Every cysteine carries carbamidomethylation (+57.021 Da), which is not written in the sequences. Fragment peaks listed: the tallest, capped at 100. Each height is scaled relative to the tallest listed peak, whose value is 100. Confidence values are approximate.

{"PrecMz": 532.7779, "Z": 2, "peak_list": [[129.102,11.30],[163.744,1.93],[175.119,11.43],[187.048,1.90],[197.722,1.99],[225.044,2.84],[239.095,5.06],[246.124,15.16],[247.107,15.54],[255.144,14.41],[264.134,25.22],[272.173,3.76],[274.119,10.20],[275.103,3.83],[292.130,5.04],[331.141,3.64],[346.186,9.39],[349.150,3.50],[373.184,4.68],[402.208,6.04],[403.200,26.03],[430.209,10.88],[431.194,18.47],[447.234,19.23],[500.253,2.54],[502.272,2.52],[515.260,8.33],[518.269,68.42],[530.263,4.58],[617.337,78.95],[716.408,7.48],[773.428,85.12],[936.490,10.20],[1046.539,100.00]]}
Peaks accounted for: 175.12 (y(1) +R), 346.19 (y(4) +GGG), 447.23 (y(5) +T), 518.27 (y(6) +A), 617.34 (y(7) +V), 716.41 (y(8) +V), 773.43 (y(9) +G), 936.49 (y(10) +Y), 292.13 (b(2) +QY), 349.15 (b(3) +G), 500.25 (y(6)-H2O), 274.12 (b(2)-H2O), 275.10 (b(2)-NH3), 331.14 (b(3)-H2O), 430.21 (b(4)-H2O), 431.19 (b(4)-NH3), 530.26 (b(5)-NH3), 264.13 (a(2))
Top candidate: QYGVVATGGGR [99%]
Molecular formula: C45H73N15O15 | Precursor error: +0.2 ppm | Explained intensity: 63% | Backbone bonds with an ion: 8 of 10 | Measured neutral mass: 1063.541 Da

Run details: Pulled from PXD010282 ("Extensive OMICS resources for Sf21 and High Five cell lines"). The study's record names Spodoptera frugiperda and Trichoplusia ni. The sample: strain: High Five; material: cells; extract: tryptic peptides, high pH reversed-phase prefractionated; method: MaxQuant Andromeda peak list, HCD FTMS. Digested with trypsin. Charge deconvolution was applied to those fragments whose charge was readable.